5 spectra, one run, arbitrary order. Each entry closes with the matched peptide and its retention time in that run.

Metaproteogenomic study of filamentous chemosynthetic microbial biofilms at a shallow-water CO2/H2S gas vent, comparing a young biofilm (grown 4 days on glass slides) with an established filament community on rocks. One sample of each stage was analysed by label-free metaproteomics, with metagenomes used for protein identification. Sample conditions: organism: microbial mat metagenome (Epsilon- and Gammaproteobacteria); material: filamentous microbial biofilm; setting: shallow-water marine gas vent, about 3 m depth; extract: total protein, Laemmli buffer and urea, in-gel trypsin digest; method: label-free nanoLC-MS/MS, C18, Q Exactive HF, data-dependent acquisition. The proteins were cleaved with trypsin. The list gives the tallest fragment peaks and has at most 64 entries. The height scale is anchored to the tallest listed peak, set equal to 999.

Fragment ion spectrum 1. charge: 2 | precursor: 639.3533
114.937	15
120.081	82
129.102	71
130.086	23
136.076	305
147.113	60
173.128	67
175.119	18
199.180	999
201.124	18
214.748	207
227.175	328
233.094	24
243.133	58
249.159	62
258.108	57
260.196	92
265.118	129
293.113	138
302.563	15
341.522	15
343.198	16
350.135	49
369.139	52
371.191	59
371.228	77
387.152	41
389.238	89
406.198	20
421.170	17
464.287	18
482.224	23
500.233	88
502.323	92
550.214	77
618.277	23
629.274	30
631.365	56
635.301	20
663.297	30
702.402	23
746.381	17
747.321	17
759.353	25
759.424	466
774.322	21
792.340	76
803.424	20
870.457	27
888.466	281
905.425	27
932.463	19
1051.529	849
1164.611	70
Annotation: 147.113 -> y1 +K | 260.196 -> y2 +L | 389.238 -> y3 +E | 502.323 -> y4 +I | 631.365 -> y5 +E | 702.402 -> y6 +A | 759.424 -> y7 +G | 888.466 -> y8 +E | 1051.529 -> y9 +Y | 1164.611 -> y10 +I | 227.175 -> b2 +II | 129.102 -> y1-H2O | 130.086 -> y1-NH3 | 371.228 -> y3-H2O | 870.457 -> y8-H2O | 199.180 -> a2 | 243.133 -> internal-EI | 258.108 -> internal-EGA | 265.118 -> internal-YE-CO | 293.113 -> internal-YE | 350.135 -> internal-YEG | 371.191 -> internal-GAEI | 387.152 -> internal-EGAE | 406.198 -> internal-IYE | 421.170 -> internal-YEGA | 136.076 -> Y immonium
Suggested sequence: IIYEGAEIELK
Certainty: 99%
RT: 105.4 min

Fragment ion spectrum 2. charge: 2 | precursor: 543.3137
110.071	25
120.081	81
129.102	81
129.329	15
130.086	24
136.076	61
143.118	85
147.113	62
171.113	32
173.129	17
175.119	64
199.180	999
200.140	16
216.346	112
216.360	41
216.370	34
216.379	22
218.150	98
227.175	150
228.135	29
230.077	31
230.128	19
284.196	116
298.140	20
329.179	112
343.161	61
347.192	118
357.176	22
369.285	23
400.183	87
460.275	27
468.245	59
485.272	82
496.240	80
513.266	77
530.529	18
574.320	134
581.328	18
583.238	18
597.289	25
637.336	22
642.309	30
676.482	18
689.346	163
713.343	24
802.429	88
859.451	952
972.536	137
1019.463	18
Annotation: 147.113 -> y1 +K | 218.150 -> y2 +A | 347.192 -> y3 +E | 460.275 -> y4 +I | 574.320 -> y5 +N | 689.346 -> y6 +D | 802.429 -> y7 +I | 859.451 -> y8 +G | 972.536 -> y9 +I | 227.175 -> b2 +II | 284.196 -> b3 +G | 129.102 -> y1-H2O | 130.086 -> y1-NH3 | 200.140 -> y2-H2O | 329.179 -> y3-H2O | 199.180 -> a2 | 143.118 -> internal-IG-CO | 171.113 -> internal-IG | 228.135 -> internal-NI | 230.077 -> internal-DN | 343.161 -> internal-IDN | 357.176 -> internal-NIE | 400.183 -> internal-GIDN
Suggested sequence: IIGIDNIEAK
Certainty: 99%
RT: 93.5 min

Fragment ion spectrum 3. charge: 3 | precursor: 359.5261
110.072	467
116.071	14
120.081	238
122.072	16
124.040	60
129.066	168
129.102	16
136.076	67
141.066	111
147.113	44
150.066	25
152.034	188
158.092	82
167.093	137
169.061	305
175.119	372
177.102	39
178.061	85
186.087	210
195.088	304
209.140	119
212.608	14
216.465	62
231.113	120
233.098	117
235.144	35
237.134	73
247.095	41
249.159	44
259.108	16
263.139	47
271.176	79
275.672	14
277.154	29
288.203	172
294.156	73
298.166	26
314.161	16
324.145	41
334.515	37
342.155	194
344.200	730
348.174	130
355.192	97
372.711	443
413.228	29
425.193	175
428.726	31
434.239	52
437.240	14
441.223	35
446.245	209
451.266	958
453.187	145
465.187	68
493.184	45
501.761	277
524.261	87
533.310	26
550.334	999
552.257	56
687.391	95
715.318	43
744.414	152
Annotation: 175.119 -> y1 +R | 288.203 -> y2 +L | 451.266 -> y3 +Y | 550.334 -> y4 +V | 275.672 -> y4^2 | 687.391 -> y5 +H | 344.200 -> y5^2 | 744.414 -> y6 +G | 372.711 -> y6^2 | 446.245 -> y7^2 +F | 186.087 -> b2 +GQ | 271.176 -> y2-NH3 | 434.239 -> y3-NH3 | 533.310 -> y4-NH3 | 501.761 -> y8-NH3^2 | 169.061 -> b2-NH3 | 158.092 -> a2 | 167.093 -> internal-GH-CO | 195.088 -> internal-GH | 209.140 -> internal-HV-CO | 235.144 -> internal-VY-CO | 237.134 -> internal-HV | 249.159 -> internal-YL-CO | 263.139 -> internal-VY | 277.154 -> internal-YL | 294.156 -> internal-GHV | 342.155 -> internal-FGH | 441.223 -> internal-FGHV | 110.072 -> H immonium | 120.081 -> F immonium | 136.076 -> Y immonium
Suggested sequence: GQFGHVYLR
Certainty: 99%
RT: 61.3 min

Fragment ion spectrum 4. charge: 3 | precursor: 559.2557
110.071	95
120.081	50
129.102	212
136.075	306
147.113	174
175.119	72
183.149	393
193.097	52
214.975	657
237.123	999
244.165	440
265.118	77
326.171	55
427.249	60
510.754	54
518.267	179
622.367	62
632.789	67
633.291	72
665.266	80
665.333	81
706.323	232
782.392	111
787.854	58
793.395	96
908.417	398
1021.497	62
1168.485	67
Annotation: 147.113 -> y1 +K | 244.165 -> y2 +P | 622.367 -> y6 | 782.392 -> y7 +C(cam) | 510.754 -> y9^2 +TH | 632.789 -> y11^2 +DE | 706.323 -> y12^2 +F | 787.854 -> y13^2 +Y | 265.118 -> b2 +TY | 129.102 -> y1-H2O | 237.123 -> a2 | 110.071 -> H immonium | 120.081 -> F immonium | 136.075 -> Y immonium | 633.291 -> y11^2 13C
Suggested sequence: TYFDETHC(cam)AIGHPK
Certainty: 99%
RT: 53.6 min

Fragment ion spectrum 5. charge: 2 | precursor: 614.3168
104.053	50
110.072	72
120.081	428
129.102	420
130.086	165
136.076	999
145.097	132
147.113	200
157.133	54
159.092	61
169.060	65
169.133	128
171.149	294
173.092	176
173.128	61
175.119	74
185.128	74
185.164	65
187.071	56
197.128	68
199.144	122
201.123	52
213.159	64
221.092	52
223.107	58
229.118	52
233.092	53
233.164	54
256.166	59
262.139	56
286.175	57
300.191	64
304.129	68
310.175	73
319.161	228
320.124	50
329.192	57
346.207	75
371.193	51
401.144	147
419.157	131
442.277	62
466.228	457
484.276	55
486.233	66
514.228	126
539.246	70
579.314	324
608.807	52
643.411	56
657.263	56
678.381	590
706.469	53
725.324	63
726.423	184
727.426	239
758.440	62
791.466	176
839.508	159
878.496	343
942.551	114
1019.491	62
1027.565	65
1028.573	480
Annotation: 147.113 -> y1 +K | 262.139 -> y2 +D | 319.161 -> y3 +G | 466.228 -> y4 +F | 579.314 -> y5 +I | 678.381 -> y6 +V | 791.466 -> y7 +I | 878.496 -> y8 +S | 187.071 -> b2 +EG | 129.102 -> y1-H2O | 130.086 -> y1-NH3 | 169.060 -> b2-H2O | 419.157 -> b4-H2O | 173.128 -> internal-SI-CO | 185.164 -> internal-IV-CO | 201.123 -> internal-SI | 213.159 -> internal-IV | 221.092 -> internal-GY | 300.191 -> internal-SIV | 320.124 -> internal-FGD | 120.081 -> F immonium | 136.076 -> Y immonium
Suggested sequence: EGYSIVIFGDK
Certainty: 99%
RT: 124.4 min